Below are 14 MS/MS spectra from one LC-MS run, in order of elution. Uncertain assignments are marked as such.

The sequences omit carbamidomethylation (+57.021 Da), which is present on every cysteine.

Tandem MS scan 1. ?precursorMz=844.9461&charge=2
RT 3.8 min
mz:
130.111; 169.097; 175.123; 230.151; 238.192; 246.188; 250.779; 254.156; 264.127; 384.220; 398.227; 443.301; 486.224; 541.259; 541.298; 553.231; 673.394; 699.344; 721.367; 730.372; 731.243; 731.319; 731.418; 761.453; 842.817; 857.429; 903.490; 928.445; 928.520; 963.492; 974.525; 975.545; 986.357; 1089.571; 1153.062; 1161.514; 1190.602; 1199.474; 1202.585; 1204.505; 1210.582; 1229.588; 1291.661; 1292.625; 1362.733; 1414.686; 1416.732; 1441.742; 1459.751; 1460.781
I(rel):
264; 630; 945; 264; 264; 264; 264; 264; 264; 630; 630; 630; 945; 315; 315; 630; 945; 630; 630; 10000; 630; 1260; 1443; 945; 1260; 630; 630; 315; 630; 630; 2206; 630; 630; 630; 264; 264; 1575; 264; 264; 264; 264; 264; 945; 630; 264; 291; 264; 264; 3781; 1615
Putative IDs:
1. TKPATTDAAASSGSPAKK [very strong]
Cleavages seen: 9 of 17 | Measured neutral mass: 1687.878 Da | Residues the ladder does not order: T1-K2, P3-A4, A10-S14, P15-A16
Annotation: 169.097 [PA internal], 230.151 [b2], 443.301 [y4], 486.224 [PATTD internal], 699.344 [b16-NH3++], 721.367 [y16-H2O++], 730.372 [y16++], 857.429 [b9], 903.490 [y10], 974.525 [y11], 1089.571 [y12], 1190.602 [y13], 1229.588 [b14-NH3], 1291.661 [y14], 1414.686 [b16], 1441.742 [y16-H2O], 1459.751 [y16]

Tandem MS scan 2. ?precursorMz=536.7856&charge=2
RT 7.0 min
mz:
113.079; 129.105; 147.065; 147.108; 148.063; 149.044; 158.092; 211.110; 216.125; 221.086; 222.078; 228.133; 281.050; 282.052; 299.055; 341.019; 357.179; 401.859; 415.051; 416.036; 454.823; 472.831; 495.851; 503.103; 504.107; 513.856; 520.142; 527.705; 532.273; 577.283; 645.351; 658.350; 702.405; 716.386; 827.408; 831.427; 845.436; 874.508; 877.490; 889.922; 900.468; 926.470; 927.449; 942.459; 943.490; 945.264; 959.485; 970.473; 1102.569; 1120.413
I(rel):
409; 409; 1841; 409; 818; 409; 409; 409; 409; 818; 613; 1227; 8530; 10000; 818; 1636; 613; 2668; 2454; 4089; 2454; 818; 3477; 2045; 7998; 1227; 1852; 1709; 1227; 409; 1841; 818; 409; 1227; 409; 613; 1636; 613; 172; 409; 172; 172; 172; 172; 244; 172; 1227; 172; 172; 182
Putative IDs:
1. LNEALQEQK [strong]
Cleavages seen: 6 of 8 | Measured neutral mass: 1071.557 Da | Residues the ladder does not order: Q6-Q8
Annotation: 211.110 [b2-NH3], 228.133 [b2], 357.179 [b3], 532.273 [y4], 645.351 [y5], 716.386 [y6], 845.436 [y7], 926.470 [b8], 942.459 [y8-NH3], 959.485 [y8]

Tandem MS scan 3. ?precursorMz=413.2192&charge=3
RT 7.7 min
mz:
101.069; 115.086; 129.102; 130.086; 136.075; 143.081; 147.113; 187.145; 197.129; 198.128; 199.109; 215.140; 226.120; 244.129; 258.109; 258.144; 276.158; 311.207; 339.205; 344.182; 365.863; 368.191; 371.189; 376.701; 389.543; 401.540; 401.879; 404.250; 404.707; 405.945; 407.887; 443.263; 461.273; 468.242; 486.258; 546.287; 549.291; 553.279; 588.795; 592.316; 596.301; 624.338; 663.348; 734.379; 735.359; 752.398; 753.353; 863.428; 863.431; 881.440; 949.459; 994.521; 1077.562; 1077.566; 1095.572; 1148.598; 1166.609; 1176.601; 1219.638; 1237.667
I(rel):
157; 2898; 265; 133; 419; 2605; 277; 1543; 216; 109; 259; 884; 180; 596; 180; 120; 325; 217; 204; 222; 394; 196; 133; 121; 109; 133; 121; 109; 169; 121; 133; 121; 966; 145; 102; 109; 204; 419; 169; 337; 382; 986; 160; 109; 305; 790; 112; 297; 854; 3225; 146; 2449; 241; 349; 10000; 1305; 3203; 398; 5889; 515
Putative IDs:
1. AATLEQYGKEK [very strong]
Cleavages seen: 10 of 10 | Measured neutral mass: 1236.636 Da | Residues the ladder does not order: none
Annotation: 115.086 [a2], 129.102 [y1-H2O], 130.086 [y1-NH3], 136.075 [Imm-Y], 143.081 [b2], 147.113 [y1], 187.145 [TL-CO internal], 197.129 [TL-H2O internal], 215.140 [TL internal], 226.120 [b3-H2O], 244.129 [b3], 258.109 [EQ internal], 258.144 [y2-H2O], 276.158 [y2], 339.205 [b4-H2O], 344.182 [TLE internal], 365.863 [y9+++], 368.191 [y6-NH3++], 376.701 [y6++], 389.543 [y10+++], 404.250 [y3], 443.263 [y4-H2O], 461.273 [y4], 468.242 [b5-H2O], 486.258 [b5], 596.301 [b6-H2O], 624.338 [y5], 734.379 [y6-H2O], 735.359 [y6-NH3], 752.398 [y6], 863.428 [y7-H2O], 881.440 [y7], 994.521 [y8], 1077.562 [y9-H2O], 1095.572 [y9], 1148.598 [y10-H2O], 1166.609 [y10]

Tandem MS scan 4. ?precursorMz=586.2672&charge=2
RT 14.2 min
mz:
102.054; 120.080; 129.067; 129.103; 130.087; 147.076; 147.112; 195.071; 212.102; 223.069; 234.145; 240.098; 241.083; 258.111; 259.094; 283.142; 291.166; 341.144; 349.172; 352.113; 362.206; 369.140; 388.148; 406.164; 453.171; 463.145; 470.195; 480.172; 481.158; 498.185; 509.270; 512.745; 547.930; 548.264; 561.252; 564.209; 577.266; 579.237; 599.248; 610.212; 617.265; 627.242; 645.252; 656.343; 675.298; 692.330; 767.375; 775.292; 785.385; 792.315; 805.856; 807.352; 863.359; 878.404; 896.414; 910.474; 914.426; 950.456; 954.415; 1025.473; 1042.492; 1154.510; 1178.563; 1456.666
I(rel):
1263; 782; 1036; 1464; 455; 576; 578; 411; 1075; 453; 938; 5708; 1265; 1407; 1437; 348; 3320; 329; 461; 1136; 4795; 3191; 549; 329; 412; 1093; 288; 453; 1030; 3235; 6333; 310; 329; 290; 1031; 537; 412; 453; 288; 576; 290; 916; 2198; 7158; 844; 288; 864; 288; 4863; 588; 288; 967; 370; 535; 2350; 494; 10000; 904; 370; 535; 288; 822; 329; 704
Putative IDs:
1. EQEEFFAGSK [very strong]
Cleavages seen: 9 of 9 | Measured neutral mass: 1170.520 Da | Residues the ladder does not order: none
Annotation: 102.054 [a1], 120.080 [Imm-F], 129.067 [AG internal], 129.103 [y1-H2O], 130.087 [y1-NH3], 147.112 [y1], 234.145 [y2], 240.098 [b2-H2O], 241.083 [b2-NH3], 258.111 [b2], 259.094 [EE internal], 291.166 [y3], 362.206 [y4], 369.140 [b3-H2O], 406.164 [EEF internal], 498.185 [b4-H2O], 509.270 [y5], 512.745 [y9-H2O++], 577.266 [precursor-H2O++], 645.252 [b5-H2O], 656.343 [y6], 767.375 [y7-H2O], 785.385 [y7], 792.315 [b6-H2O], 863.359 [b7-H2O], 896.414 [y8-H2O], 914.426 [y8], 1025.473 [y9-NH3], 1042.492 [y9]
Probable co-eluting peptide: DGKYDLDFKNPDSDK/3 at m/z 586.27, with 349.172 [y3], 561.252 [y5], 675.298 [y6], 692.330 [b6], 807.352 [b7], 950.456 [y8], 1456.666 [y12]

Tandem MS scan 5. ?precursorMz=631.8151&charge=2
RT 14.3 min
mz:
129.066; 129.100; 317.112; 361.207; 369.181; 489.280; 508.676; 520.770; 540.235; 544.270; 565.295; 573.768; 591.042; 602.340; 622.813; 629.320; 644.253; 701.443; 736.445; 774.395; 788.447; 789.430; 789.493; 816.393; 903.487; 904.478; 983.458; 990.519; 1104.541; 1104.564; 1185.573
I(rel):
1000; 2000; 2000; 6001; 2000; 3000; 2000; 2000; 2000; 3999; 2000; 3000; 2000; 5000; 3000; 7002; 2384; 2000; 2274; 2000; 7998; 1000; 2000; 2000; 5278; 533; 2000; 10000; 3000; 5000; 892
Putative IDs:
1. SANSDSVLQDVK [very strong]
Cleavages seen: 6 of 11 | Measured neutral mass: 1261.616 Da | Residues the ladder does not order: S1-A2, S6-V7, L8-Q9, D10-K12
Annotation: 317.112 [NSD internal], 361.207 [y3], 544.270 [y10-NH3++], 602.340 [y5], 622.813 [precursor-H2O++], 644.253 [b7-NH3], 788.447 [y7], 903.487 [y8], 990.519 [y9], 1104.564 [y10]

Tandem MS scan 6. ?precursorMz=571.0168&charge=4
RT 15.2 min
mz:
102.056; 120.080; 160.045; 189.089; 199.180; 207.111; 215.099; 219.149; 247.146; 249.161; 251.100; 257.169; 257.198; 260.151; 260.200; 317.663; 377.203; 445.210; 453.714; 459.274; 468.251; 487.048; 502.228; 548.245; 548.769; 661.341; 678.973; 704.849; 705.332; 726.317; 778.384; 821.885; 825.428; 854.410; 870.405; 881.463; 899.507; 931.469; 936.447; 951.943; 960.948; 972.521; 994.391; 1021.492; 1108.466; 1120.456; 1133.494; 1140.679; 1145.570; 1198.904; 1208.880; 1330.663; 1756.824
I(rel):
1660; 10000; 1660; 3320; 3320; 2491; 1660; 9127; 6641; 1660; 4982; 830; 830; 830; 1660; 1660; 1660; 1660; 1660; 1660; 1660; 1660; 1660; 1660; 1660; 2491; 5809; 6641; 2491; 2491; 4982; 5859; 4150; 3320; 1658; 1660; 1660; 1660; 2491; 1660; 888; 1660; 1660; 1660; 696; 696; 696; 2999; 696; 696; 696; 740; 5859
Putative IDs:
1. FVDYNSFSTAKEEEEKTEK [strong]
Cleavages seen: 8 of 18 | Measured neutral mass: 2280.038 Da | Residues the ladder does not order: F1-V2, D3-Y4, T9-K11, E12-K16, T17-K19
Annotation: 102.056 [Imm-E], 120.080 [Imm-F], 189.089 [ST internal], 219.149 [a2], 247.146 [b2], 377.203 [y3], 502.228 [y8-H2O++], 661.341 [y11++], 678.973 [y17+++], 704.849 [y12++], 726.317 [b6], 778.384 [y13++], 821.885 [y14++], 870.405 [y15-NH3++], 951.943 [y16-NH3++], 1021.492 [y8], 1756.824 [y15]

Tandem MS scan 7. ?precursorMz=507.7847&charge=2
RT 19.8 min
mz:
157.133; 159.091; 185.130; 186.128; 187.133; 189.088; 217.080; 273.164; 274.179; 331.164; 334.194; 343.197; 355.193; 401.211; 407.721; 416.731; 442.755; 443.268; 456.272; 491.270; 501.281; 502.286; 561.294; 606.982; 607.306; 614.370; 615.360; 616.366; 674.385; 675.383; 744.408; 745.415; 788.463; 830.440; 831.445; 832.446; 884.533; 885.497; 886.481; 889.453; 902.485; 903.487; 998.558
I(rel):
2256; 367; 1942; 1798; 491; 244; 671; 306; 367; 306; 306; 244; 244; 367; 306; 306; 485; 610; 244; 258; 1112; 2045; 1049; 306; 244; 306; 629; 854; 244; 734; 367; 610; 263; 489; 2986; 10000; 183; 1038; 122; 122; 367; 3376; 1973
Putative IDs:
1. LASELPAWK [strong]
Cleavages seen: 3 of 8 | Measured neutral mass: 1013.555 Da | Residues the ladder does not order: L1-A2, S3-E4, P6-K9
Annotation: 157.133 [a2], 159.091 [Imm-W], 185.130 [b2], 401.211 [b4], 501.281 [y4], 614.370 [y5], 830.440 [y7]

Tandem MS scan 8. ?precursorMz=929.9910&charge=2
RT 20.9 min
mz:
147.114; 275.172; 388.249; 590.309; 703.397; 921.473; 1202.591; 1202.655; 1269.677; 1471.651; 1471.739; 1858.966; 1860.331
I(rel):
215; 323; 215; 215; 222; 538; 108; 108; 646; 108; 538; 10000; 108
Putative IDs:
1. LATELERDVEISDIQK [strong]
Cleavages seen: 6 of 15 | Measured neutral mass: 1857.967 Da | Residues the ladder does not order: L1-E6, R7-E10, S12-D13
Annotation: 147.114 [y1], 275.172 [y2], 388.249 [y3], 590.309 [y5], 703.397 [y6], 921.473 [precursor-NH3++], 1202.655 [y10], 1269.677 [b11], 1471.739 [b13]

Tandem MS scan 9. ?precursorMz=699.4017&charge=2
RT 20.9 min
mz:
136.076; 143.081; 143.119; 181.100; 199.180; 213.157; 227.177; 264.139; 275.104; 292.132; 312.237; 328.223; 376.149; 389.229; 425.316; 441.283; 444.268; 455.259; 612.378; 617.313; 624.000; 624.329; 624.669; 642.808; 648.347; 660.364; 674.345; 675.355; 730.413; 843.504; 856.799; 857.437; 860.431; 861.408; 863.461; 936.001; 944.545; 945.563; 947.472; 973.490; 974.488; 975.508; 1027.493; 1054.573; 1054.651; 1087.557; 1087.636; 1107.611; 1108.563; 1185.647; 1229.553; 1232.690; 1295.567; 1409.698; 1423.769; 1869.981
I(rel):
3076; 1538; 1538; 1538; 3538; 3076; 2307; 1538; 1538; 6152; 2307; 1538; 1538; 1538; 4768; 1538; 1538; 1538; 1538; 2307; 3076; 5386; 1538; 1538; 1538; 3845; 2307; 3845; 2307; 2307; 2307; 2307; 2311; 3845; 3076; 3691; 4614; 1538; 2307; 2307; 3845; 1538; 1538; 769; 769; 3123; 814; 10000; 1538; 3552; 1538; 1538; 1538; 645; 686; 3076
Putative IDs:
1. IVVLLDAGTQPSGK [strong]
Cleavages seen: 4 of 13 | Measured neutral mass: 1396.789 Da | Residues the ladder does not order: I1-V2, V3-L4, L5-A7, T9-K14
Annotation: 213.157 [b2], 425.316 [b4], 617.313 [y6], 674.345 [y7], 973.490 [y10], 1185.647 [y12]

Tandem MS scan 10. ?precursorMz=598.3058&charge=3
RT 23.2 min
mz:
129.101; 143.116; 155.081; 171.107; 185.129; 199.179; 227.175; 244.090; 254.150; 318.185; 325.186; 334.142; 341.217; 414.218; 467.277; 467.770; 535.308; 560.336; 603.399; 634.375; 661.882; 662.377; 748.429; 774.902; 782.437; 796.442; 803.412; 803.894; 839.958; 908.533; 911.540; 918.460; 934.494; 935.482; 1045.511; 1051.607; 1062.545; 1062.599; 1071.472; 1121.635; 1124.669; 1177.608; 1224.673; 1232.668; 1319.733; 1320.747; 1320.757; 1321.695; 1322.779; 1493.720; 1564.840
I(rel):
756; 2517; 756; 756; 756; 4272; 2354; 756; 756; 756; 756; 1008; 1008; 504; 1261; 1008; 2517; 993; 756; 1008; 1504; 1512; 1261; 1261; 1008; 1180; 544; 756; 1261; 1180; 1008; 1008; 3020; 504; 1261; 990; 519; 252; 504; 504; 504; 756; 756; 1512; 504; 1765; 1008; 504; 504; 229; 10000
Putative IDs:
1. AVFADLNQGENVTSSLK [strong]
Cleavages seen: 6 of 16 | Measured neutral mass: 1791.896 Da | Residues the ladder does not order: A1-F3, A4-N7, G9-E10, T13-K17
Annotation: 143.116 [a2], 318.185 [b3], 535.308 [y5], 634.375 [y6], 748.429 [y7], 803.412 [y15-NH3++], 934.494 [y9], 1045.511 [b10], 1062.545 [y10]

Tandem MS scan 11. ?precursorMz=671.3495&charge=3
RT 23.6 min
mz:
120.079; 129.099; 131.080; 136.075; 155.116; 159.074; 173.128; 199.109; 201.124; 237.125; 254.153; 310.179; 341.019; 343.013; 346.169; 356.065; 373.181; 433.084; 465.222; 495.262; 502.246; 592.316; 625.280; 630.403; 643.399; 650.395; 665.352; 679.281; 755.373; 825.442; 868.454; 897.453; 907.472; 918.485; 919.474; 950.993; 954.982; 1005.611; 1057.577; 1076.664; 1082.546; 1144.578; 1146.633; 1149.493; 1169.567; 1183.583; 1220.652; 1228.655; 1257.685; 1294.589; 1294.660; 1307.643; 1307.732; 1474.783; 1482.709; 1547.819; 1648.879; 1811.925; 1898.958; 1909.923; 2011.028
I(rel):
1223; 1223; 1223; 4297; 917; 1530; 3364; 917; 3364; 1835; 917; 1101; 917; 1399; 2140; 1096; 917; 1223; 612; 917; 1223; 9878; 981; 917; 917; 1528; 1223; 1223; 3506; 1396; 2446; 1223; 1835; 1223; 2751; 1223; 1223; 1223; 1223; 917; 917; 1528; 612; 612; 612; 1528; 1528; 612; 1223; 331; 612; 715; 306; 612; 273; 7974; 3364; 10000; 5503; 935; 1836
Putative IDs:
1. LSYTPRPLSELYPGQYK [strong]
Cleavages seen: 10 of 16 | Measured neutral mass: 2011.027 Da | Residues the ladder does not order: P5-R6, P7-E10, G14-Q15, Y16-K17
Annotation: 136.075 [Imm-Y], 173.128 [a2], 199.109 [TP internal], 201.124 [b2], 310.179 [y2], 346.169 [b3-H2O], 495.262 [y4], 592.316 [y5], 665.352 [precursor-H2O+++], 755.373 [y6], 868.454 [y7], 897.453 [y15-H2O++], 1144.578 [b10], 1257.685 [b11], 1294.660 [y11], 1547.819 [y13], 1648.879 [y14], 1811.925 [y15], 1898.958 [y16]

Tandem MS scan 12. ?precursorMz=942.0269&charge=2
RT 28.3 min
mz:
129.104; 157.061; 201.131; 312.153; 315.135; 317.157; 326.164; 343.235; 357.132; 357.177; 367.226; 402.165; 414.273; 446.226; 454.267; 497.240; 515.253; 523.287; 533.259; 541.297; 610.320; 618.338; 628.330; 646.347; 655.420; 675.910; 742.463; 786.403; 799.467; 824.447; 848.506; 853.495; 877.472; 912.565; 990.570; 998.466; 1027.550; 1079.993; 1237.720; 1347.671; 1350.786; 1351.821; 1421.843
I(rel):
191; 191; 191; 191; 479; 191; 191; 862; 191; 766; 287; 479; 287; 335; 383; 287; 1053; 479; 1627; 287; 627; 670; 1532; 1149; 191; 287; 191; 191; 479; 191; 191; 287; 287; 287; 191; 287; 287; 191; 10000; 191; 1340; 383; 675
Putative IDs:
1. LSSSSALPIDLGSVAAAPVK [strong]
Cleavages seen: 8 of 19 | Measured neutral mass: 1882.039 Da | Residues the ladder does not order: L1-S5, P8-D10, G12-S13, V14-A16, P18-K20
Annotation: 129.104 [y1-H2O], 343.235 [y3], 357.177 [b4-H2O], 414.273 [y4], 515.253 [b6-H2O], 533.259 [b6], 628.330 [b7-H2O], 646.347 [b7], 655.420 [y7], 675.910 [y14++], 799.467 [y9], 912.565 [y10], 1237.720 [y13], 1350.786 [y14], 1421.843 [y15]

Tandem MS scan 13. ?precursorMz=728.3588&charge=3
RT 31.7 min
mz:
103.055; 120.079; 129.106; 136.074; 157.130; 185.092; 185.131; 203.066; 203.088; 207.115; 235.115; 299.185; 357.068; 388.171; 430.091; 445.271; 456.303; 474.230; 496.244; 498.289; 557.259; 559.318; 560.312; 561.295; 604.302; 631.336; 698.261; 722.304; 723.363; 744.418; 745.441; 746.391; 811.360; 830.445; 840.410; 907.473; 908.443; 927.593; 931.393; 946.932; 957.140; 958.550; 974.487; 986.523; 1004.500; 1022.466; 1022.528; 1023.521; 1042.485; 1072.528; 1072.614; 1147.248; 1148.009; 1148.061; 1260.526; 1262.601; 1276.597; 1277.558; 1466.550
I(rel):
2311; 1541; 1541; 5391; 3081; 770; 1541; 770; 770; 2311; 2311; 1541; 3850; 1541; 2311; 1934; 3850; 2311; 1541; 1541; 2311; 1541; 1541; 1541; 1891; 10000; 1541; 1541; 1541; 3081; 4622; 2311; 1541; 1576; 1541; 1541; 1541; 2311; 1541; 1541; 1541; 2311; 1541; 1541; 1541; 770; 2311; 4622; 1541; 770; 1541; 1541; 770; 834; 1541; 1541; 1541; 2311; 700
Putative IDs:
1. FSISGINDNNVDYLADAINK [strong]
Cleavages seen: 7 of 19 | Measured neutral mass: 2182.055 Da | Residues the ladder does not order: F1-N10, A17-K20
Annotation: 120.079 [Imm-F], 136.074 [Imm-Y], 207.115 [a2], 445.271 [y4], 474.230 [b5-H2O], 560.312 [y5], 561.295 [y10++], 631.336 [y6], 744.418 [y7], 907.473 [y8], 1004.500 [y9-H2O], 1022.528 [y9], 1276.597 [b12]

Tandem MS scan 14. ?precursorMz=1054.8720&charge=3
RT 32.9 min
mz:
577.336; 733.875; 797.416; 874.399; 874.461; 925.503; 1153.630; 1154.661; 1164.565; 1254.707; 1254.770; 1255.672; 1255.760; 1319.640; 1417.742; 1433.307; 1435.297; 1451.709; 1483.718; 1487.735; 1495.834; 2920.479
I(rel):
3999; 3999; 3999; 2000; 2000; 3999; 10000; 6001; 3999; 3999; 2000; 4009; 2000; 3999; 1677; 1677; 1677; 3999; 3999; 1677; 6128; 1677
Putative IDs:
1. VWGEKYSGISGWTTDQLTPLEGESIALPK [weak]
Measured neutral mass: 3161.594 Da
Annotation: 577.336 [y11++], 797.416 [y15-NH3++], 925.503 [y9-H2O], 1153.630 [y11], 1164.565 [b11], 1254.707 [y12], 1451.709 [b13], 1495.834 [y14]

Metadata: Cells lysed, protein cleaned on 1D SDS-PAGE gel, trypsin digestion; nanoLC C18, 45 min gradient, TripleTOF 6600plus in SWATH mode, spectral library from gel slices. Sample conditions: organism: Schwanniomyces etchellsii; strain: CECT 11406; material: yeast cells. Digestion protease: trypsin. Spectrometer: TripleTOF 6600+.